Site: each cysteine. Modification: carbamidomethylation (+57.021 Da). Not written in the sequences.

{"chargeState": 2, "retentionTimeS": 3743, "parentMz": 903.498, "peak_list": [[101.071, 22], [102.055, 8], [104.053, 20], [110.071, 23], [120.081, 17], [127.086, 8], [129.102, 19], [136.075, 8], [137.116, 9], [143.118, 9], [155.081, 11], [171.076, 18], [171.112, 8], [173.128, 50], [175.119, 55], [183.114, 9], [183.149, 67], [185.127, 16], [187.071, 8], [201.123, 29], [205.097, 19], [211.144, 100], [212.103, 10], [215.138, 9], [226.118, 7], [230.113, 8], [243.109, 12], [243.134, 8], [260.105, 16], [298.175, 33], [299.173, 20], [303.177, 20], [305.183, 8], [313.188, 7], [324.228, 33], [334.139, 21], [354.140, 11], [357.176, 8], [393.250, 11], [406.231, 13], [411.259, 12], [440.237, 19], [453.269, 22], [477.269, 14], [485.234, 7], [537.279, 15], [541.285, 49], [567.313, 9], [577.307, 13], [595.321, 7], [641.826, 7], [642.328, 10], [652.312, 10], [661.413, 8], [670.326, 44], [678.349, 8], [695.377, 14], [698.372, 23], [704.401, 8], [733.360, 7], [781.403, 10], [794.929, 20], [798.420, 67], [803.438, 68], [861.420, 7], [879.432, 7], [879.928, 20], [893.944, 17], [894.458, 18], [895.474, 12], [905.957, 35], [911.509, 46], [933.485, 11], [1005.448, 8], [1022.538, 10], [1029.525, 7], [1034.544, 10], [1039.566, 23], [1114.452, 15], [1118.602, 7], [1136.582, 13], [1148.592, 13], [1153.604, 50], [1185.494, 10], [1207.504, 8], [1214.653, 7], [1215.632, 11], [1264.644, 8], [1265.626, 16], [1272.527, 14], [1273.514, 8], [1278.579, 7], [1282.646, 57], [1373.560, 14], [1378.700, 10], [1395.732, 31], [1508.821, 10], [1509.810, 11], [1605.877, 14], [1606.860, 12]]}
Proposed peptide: SLPLLENQIKETHQR
Posterior probability: 99%
PTMs: none
Elemental formula: C78H132N24O25
Calculated mass: 1804.9795 Da
Protein: Interferon-induced GTP-binding protein Mx1 (MX1, P20591)
Protein's organism: Homo sapiens
Residues whose order the peaks leave open: S1-L2
Identified fragments: Imm-Q = 101.071; Imm-E = 102.055; Imm-H = 110.071; a(2) = 173.128; y(1) = 175.119; b(2)-H2O = 183.114; LP-CO internal = 183.149; b(2) = 201.123; LP internal = 211.144; LE-CO internal = 215.138; NQ internal = 243.109; LE internal = 243.134; b(3) = 298.175; y(2) = 303.177; LPL internal = 324.228; LEN internal = 357.176; b(4)-H2O = 393.250; b(4) = 411.259; y(3) = 440.237; PLLE internal = 453.269; LENQ internal = 485.234; y(4) = 541.285; PLLEN internal = 567.313; y(9)^2 = 577.307; y(10)^2 = 641.826; y(10)^2 13C = 642.328; y(5)-H2O = 652.312; y(5) = 670.326; y(11)^2 = 698.372; y(6)-NH3 = 781.403; y(13)-NH3^2 = 794.929; y(6) = 798.420; y(13)^2 = 803.438; y(7) = 911.509; y(8)-NH3 = 1022.538; y(8) = 1039.566; y(9)-NH3 = 1136.582; y(9) = 1153.604; y(10)-H2O = 1264.644; y(10)-NH3 = 1265.626; y(10) = 1282.646; y(11)-NH3 = 1378.700; y(11) = 1395.732; y(12) = 1508.821; y(13) = 1605.877

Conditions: Sample origin: Homo sapiens. Recorded for this sample: material: breast tumour tissue (FFPE) spiked with super-SILAC mix. The digesting enzyme was trypsin. Peptides were fragmented with HCD.